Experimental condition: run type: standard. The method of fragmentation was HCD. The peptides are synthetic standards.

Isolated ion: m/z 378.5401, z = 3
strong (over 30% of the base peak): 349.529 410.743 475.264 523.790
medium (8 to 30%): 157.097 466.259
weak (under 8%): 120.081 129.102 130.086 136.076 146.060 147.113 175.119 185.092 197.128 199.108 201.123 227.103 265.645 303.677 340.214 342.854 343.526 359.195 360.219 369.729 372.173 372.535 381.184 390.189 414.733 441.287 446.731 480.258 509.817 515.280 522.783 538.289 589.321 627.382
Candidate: SPETIFRQR
Probability: 0.99
Other possibilities: none found
Mods: none | Calculated mass: 1132.5989 Da | Bonds covered: 6 of 8 | Observed mass: 1132.598 Da | Residues the ladder does not order: F6-Q8
Matched peaks: immonium F at 120.081, a2 at 157.097, y1 at 175.119, b2 at 185.092, PE-CO internal at 199.108, PE internal at 227.103, y4²⁺ at 303.677, y8³⁺ at 349.529, y5²⁺ at 360.219, prec-H2O³⁺ at 372.535, y6²⁺ at 410.743, y7-H2O²⁺ at 466.259, y7²⁺ at 475.264, y8-NH3²⁺ at 515.280, y8²⁺ at 523.790, y4-NH3 at 589.321